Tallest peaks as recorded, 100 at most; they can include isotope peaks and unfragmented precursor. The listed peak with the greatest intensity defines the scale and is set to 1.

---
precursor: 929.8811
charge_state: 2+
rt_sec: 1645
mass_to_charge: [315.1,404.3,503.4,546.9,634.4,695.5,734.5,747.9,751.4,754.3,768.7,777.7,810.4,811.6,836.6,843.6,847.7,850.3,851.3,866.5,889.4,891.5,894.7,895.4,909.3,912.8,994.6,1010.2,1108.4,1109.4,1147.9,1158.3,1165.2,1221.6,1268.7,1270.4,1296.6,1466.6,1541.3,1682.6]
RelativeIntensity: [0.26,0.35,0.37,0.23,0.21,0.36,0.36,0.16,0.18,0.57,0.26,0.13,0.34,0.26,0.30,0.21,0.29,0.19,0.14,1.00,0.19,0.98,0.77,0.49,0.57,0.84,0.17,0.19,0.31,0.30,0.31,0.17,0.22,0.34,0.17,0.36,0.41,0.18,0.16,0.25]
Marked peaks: 751.4 -> y(7), 866.5 -> y(8), 1010.2 -> y(10), 404.3 -> b(3), 1108.4 -> b(10), 1296.6 -> b(12), 889.4 -> b(8)-NH3
Peptide call: SC[+57.0215]REGVC[+57.0215]GSDGMNMNGK
How sure: strong
Next best: none in contention
Modifications: carbamidomethylation on C2 and carbamidomethylation on C7
Elemental formula: C68H115N25O28S4
Monoisotopic mass: 1857.7226 Da
Share of listed intensity explained: 19%
Neutral mass: 1857.748 Da
Stretches of unproven order: S1-R3, E4-C7, G8-S9, G11-M12, N13-K17

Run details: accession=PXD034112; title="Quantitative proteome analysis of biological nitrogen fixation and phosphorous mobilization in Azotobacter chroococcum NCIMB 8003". Cells washed in phosphate buffer, sonicated, proteins precipitated with 2D Clean-Up kit, resuspended in urea buffer; label-free LC-MS/MS on Orbitrap Fusion. Sample details: organism: Azotobacter chroococcum; strain: NCIMB 8003; material: cells. Proteolysis was carried out with trypsin. Measured on Orbitrap Fusion (CID). Fragments were measured at unit resolution, so match them within 0.5 m/z.